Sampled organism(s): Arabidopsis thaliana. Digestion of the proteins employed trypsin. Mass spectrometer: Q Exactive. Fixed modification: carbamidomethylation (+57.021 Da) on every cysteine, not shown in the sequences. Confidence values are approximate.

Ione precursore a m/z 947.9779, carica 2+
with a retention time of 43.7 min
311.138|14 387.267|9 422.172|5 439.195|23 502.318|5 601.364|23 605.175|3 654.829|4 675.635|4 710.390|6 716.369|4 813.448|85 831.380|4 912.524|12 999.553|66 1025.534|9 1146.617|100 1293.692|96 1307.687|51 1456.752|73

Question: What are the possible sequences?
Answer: {"FYQYFFSVPDVDVIR": "secure, 99%"}

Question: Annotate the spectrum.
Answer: 387.267 = y3, 601.364 = y5, 813.448 = y7, 912.524 = y8, 999.553 = y9, 1146.617 = y10, 1293.692 = y11, 1456.752 = y12, 311.138 = b2, 439.195 = b3, 422.172 = b3-NH3

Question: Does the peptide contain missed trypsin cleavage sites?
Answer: Zero.